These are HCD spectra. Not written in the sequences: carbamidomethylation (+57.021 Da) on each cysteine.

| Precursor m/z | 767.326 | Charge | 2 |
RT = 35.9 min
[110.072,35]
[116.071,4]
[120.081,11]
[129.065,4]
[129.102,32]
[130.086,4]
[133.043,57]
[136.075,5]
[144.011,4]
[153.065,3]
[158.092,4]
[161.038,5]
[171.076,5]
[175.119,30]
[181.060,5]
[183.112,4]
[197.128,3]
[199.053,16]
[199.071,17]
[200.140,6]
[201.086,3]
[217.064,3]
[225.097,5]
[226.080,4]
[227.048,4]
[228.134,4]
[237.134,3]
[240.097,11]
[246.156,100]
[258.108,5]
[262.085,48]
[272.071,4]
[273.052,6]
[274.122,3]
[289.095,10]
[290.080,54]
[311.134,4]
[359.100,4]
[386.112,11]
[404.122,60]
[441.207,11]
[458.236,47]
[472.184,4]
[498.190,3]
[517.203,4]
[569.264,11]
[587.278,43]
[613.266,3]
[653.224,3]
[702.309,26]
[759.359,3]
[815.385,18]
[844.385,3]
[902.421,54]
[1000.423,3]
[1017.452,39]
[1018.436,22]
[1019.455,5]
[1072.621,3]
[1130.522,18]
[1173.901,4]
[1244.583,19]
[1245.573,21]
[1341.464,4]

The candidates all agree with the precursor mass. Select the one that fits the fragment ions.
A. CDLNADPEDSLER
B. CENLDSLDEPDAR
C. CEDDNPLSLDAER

B, i.e. CENLDSLDEPDAR.

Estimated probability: 99%
Marked peaks: 133.04 = a1, 158.09 = y1-NH3, 175.12 = y1, 200.14 = NL-CO internal, 228.13 = NL internal, 246.16 = y2, 262.09 = a2, 272.07 = b2-H2O, 290.08 = b2, 386.11 = b3-H2O, 404.12 = b3, 441.21 = y4-NH3, 458.24 = y4, 517.20 = b4, 569.26 = y5-H2O, 587.28 = y5, 702.31 = y6, 815.39 = y7, 902.42 = y8, 1000.42 = y9-NH3, 1017.45 = y9, 1130.52 = y10, 1244.58 = y11